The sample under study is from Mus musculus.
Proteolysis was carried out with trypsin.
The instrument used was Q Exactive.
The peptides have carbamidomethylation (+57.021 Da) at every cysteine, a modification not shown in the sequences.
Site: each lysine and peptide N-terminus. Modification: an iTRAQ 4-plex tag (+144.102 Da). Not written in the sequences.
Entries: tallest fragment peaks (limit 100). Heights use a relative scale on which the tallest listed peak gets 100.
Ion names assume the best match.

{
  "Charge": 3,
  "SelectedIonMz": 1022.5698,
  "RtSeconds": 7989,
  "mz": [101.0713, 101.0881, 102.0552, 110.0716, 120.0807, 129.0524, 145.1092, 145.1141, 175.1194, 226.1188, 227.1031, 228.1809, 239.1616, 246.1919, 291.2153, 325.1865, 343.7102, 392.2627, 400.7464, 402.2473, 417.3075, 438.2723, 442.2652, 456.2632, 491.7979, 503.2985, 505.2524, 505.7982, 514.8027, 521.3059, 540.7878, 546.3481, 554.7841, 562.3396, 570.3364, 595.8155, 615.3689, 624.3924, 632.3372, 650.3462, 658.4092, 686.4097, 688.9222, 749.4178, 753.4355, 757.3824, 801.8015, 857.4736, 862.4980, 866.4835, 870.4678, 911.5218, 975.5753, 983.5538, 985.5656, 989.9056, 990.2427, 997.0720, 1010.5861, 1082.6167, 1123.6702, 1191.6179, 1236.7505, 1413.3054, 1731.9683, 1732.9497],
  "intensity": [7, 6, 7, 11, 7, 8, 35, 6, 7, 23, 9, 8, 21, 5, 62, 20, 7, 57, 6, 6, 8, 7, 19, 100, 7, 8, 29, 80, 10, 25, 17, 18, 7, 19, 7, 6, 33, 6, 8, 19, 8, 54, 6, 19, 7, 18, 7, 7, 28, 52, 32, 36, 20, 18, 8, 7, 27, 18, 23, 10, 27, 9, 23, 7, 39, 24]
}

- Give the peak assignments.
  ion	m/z
y1	291.2153
y2	392.2627
y3	521.3059
y4	650.3462
y5	749.4178
y6	862.4980
y7	975.5753
y8^2	624.3924
y9^2	688.9222
y10^2	753.4355
y12	1731.9683
y12^2	866.4835
b1	417.3075
b2	546.3481
b6^2	505.2524
b7^2	554.7841
y3-18	503.2985
y4-18	632.3372
y12-18^2	857.4736
b3-98	615.3689
b4-98	686.4097
b4-98^2	343.7102
b6-98	911.5218
b6-98^2	456.2632
b7-98	1010.5861
b7-98^2	505.7982
b8-98	1123.6702
b8-98^2	562.3396
b9-98	1236.7505
b14-98^2	997.0720
prec-98^3	989.9056
internal PQ	226.1188
internal PE	227.1031
internal PQV	325.1865
internal EK	402.2473
internal PQVL	438.2723
internal PEEEK	757.3824
internal PEEEKI	870.4678
imm. Q	101.0713
imm. E	102.0552
whole tag	145.1092

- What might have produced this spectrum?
  KES[Phospho]APQVLLPEEEKIIVEETK
Probability: 99%
Competing matches: none

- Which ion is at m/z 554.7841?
  What appears at m/z 554.7841 is b7^2, namely the first 7 residues (KESAPQV), charge 2+.

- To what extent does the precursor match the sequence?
  m/z calculated: 1022.5671. Resulting error: +2.6 ppm.